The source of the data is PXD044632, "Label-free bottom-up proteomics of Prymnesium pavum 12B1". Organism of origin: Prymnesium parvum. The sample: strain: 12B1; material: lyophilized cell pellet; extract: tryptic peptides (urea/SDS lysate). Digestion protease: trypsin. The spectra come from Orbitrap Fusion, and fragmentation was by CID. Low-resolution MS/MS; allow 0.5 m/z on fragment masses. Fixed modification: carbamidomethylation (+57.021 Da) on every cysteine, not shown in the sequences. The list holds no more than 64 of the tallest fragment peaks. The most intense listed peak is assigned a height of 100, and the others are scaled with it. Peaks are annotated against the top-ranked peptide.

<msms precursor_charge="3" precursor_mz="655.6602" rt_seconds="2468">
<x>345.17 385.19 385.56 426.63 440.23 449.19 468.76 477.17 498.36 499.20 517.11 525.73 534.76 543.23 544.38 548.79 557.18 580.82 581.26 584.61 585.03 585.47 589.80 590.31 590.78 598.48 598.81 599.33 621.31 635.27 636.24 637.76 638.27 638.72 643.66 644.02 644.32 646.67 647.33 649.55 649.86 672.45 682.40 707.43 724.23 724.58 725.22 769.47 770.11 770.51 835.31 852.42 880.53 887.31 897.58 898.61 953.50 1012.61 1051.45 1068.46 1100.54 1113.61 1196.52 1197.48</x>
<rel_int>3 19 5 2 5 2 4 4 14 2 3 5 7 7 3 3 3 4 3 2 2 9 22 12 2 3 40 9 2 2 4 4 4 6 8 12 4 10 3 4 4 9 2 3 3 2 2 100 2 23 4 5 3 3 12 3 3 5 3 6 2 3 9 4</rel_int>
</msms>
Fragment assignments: y7^2 at 385.19 | y4 at 498.36 | y4 iso1 at 499.20 | b11^2 at 534.76 | y5 at 585.47 | b12-H2O^2 at 589.80 | b12^2 at 598.81 | y11^2 at 621.31 | b7-H2O at 635.27 | b13^2 at 647.33 | y6 at 672.45 | y7 at 769.47 | b9 at 852.42 | y8-NH3 at 880.53 | y8 at 897.58 | y8 iso1 at 898.61 | b10 at 953.50 | y9 at 1012.61 | b11 at 1068.46 | y10 at 1113.61 | b12 at 1196.52 | b12 iso1 at 1197.48
Suggested sequence: QAAHSGTAQTDQPSSPLLR
Match probability: 99%
Mods: none
Elemental formula: C81H133N27O30
Monoisotopic mass: 1963.9712 Da
Precursor error: -6.3 ppm
Explained intensity: 60%
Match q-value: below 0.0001
Order not fixed by the main ion series: Q1-A8, P16-R19